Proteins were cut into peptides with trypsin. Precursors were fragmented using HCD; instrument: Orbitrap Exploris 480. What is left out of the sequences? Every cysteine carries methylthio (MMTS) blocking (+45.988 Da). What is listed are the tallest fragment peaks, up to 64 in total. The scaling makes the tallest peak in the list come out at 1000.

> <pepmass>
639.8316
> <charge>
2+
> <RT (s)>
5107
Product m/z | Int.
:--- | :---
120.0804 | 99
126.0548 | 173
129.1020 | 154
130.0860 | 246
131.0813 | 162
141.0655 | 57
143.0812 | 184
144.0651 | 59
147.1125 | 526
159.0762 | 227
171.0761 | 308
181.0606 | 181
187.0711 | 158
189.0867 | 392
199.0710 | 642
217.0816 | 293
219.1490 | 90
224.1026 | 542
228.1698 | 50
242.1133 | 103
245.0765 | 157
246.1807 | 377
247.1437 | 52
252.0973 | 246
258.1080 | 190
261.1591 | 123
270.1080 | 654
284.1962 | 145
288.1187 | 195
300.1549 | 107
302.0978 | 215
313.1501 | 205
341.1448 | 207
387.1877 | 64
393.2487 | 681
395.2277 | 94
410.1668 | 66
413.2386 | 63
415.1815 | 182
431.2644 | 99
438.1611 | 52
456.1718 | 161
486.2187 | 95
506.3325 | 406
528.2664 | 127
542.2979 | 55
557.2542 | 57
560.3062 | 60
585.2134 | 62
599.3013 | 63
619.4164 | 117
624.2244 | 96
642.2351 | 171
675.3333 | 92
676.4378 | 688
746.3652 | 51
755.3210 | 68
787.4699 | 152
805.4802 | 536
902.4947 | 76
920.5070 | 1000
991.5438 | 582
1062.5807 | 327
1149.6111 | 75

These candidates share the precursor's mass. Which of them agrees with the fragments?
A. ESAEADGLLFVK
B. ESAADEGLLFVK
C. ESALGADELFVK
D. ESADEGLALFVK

ESAADEGLLFVK, labeled B. How many b and y ions match? 11 for A, 13 for B, 9 for C and 9 for D.

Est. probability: 0.99
Labelled peaks: 920.5070 is y8, 676.4378 is y6, 393.2487 is y3, 270.1080 is b3-H2O, 199.0710 is b2-H2O, 991.5438 is y9, 805.4802 is y7, 147.1125 is y1, 506.3325 is y4, 189.0867 is a2, 246.1807 is y2, 1062.5807 is y10, 217.0816 is b2, 130.0860 is y1-NH3, 159.0762 is int. SA, 302.0978 is int. DEG, 341.1448 is b4-H2O, 288.1187 is b3, 258.1080 is int. AAD, 143.0812 is int. AA, 415.1815 is int. DEGL, 642.2351 is b7-H2O, 131.0813 is int. SA-CO, 456.1718 is b5-H2O, 187.0711 is int. AD, 245.0765 is int. DE, 129.1020 is y1-H2O, 787.4699 is y7-H2O, 284.1962 is int. GLL, 261.1591 is int. LF, 619.4164 is y5, 300.1549 is int. EGL, 431.2644 is int. GLLF, 120.0804 is Imm-F, 219.1490 is int. FV-CO, 902.4947 is y8-H2O, 1149.6111 is y11, 755.3210 is b8-H2O, 413.2386 is int. EGLL, 585.2134 is b6-H2O, 141.0655 is int. SA-H2O, 247.1437 is int. FV, 228.1698 is y2-H2O